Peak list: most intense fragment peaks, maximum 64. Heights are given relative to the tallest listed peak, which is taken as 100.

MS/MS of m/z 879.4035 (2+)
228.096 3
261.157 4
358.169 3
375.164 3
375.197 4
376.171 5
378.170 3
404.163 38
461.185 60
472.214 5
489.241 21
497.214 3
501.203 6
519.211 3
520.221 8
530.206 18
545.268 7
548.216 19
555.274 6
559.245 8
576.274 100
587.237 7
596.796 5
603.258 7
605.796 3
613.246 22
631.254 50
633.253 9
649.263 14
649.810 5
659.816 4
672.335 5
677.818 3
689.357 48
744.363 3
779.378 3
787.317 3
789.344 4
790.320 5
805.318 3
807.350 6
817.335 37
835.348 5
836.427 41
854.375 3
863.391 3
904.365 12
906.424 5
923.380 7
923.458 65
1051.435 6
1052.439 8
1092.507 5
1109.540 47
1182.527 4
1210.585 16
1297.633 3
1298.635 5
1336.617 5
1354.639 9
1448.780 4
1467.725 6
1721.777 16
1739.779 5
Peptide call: C(pyrocam)FIGSTWSFISNNNK
Match confidence: leaning, 75%
Observed mass: 1756.792 Da
What each peak is: 261.157 -> y2, 375.197 -> y3, 489.241 -> y4, 576.274 -> y5, 689.357 -> y6, 836.427 -> y7, 923.458 -> y8, 1109.540 -> y9, 555.274 -> y9++, 1210.585 -> y10, 605.796 -> y10++, 1354.639 -> y12, 677.818 -> y12++, 1467.725 -> y13, 404.163 -> b3, 461.185 -> b4, 548.216 -> b5, 649.263 -> b6, 835.348 -> b7, 1182.527 -> b10, 358.169 -> y3-NH3, 472.214 -> y4-NH3, 559.245 -> y5-NH3, 672.335 -> y6-NH3, 906.424 -> y8-NH3, 1092.507 -> y9-NH3, 596.796 -> y10-H2O++, 1336.617 -> y12-H2O, 530.206 -> b5-H2O, 631.254 -> b6-H2O, 817.335 -> b7-H2O, 904.365 -> b8-H2O, 1051.435 -> b9-H2O, 376.171 -> a3, 520.221 -> a5, 807.350 -> a7, 375.164 -> internal STW

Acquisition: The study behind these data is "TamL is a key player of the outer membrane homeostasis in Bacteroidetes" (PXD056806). The sample is from Flavobacterium johnsoniae. Experimental condition: medium: CYE medium. Protease for the digest: trypsin. Data were collected on timsTOF Pro.